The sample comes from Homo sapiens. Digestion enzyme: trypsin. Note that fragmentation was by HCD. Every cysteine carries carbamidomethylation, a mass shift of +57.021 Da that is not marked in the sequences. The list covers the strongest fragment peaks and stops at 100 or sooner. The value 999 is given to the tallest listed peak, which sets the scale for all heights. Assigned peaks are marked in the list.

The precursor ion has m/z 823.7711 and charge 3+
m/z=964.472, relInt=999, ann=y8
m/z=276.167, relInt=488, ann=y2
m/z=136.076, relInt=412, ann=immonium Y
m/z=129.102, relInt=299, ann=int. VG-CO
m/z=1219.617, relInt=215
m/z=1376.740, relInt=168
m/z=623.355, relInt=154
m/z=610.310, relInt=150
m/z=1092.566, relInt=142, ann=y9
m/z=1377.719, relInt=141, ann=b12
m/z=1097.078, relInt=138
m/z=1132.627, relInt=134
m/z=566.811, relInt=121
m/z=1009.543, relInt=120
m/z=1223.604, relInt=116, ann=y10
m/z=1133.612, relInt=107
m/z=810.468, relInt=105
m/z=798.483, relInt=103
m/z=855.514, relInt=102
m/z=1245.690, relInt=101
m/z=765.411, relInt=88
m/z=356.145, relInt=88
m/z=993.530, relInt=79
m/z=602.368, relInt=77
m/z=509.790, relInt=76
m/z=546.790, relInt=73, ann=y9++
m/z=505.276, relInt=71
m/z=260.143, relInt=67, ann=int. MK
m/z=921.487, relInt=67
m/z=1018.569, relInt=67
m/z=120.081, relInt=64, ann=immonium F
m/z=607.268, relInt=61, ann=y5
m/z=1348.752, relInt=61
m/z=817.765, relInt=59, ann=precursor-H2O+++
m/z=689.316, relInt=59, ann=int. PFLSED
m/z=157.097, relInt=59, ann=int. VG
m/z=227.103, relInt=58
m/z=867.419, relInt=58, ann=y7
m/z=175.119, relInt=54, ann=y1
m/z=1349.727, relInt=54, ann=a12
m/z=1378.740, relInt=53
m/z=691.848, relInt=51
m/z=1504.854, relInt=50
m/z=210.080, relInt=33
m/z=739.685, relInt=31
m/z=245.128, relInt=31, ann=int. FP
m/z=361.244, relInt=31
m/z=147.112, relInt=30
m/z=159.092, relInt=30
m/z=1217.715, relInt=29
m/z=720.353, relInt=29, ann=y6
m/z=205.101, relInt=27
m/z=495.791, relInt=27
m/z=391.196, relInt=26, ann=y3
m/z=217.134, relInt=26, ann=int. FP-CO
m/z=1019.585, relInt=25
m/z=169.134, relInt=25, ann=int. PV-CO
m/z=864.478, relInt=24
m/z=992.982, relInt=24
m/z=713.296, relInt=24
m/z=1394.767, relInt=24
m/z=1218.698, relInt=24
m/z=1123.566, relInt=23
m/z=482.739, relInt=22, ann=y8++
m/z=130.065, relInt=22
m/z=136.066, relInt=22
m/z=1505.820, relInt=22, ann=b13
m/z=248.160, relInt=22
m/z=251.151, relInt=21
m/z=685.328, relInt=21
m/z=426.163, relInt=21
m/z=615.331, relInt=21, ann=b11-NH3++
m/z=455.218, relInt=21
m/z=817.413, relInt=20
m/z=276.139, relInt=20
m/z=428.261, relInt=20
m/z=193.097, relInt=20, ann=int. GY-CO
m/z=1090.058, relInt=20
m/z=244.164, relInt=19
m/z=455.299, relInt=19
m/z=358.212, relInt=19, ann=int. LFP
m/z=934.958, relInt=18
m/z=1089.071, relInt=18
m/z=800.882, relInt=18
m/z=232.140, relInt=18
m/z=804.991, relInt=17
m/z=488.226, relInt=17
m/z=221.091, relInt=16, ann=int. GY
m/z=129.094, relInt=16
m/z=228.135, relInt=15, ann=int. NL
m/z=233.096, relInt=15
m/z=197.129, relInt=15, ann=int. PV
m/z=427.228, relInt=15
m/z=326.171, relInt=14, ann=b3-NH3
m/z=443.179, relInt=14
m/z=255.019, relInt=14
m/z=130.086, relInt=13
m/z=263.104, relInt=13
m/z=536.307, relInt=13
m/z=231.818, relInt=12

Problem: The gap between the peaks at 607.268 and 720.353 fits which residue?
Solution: The distance between the peaks is 113.085, which fits the residue mass of leucine or isoleucine (L/I), 113.084.

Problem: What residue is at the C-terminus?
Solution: Arginine (R)

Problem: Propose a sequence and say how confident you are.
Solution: [Acetyl]-ATKLFPVGYNLMKPFLSEDTR (confidence 0.90)

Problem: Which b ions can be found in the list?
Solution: b12 and b13.